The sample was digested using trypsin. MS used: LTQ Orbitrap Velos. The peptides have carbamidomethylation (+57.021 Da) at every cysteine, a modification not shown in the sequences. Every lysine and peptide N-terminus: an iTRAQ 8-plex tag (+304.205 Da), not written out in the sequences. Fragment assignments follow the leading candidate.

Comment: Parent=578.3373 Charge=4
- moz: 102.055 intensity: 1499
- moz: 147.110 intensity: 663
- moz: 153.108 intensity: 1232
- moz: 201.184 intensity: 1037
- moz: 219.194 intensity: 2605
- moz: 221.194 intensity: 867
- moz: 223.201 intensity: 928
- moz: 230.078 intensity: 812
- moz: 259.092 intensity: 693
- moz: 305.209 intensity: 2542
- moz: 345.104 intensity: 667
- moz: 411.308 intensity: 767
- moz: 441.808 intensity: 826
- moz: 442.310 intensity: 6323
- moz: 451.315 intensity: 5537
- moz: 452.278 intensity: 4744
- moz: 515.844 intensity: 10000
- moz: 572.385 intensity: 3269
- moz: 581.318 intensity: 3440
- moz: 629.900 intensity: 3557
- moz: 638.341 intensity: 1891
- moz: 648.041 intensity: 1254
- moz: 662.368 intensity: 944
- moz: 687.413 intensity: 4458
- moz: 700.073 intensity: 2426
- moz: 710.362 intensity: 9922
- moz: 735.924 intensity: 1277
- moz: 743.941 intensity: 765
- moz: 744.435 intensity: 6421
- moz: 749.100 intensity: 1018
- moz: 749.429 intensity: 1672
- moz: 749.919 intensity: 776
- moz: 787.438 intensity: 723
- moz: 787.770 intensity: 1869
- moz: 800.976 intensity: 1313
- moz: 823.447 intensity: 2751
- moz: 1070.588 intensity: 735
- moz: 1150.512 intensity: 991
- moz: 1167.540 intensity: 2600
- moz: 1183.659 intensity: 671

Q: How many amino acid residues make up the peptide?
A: It has 11 residues.

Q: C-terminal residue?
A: K, lysine.

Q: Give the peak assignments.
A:
| m/z | ion |
|---|---|
| 451.315 | y1 +K |
| 442.310 | y2++ +K |
| 515.844 | y3++ +F |
| 572.385 | y4++ +L |
| 629.900 | y5++ +D |
| 687.413 | y6++ +N[Deamidated] |
| 744.435 | y7++ +N |
| 800.976 | y8++ +L |
| 452.278 | b1 +F |
| 581.318 | b2 +E |
| 710.362 | b3 +E |
| 823.447 | b4 +L |
| 1167.540 | b7 +NN[Deamidated]D |
| 735.924 | y7-NH3++ |
| 1150.512 | b7-NH3 |
| 230.078 | internal NN[Deamidated] |
| 259.092 | internal EE |
| 345.104 | internal NN[Deamidated]D |
| 102.055 | imm E |
| 305.209 | tag ion |

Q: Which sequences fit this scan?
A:
1. FEELNN[Deamidated]DLFKK, highly likely, 95%

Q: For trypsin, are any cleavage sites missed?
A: 1 skipped, after K10.

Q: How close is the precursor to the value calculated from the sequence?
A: m/z calculated: 578.3332. Resulting error: +7.2 ppm.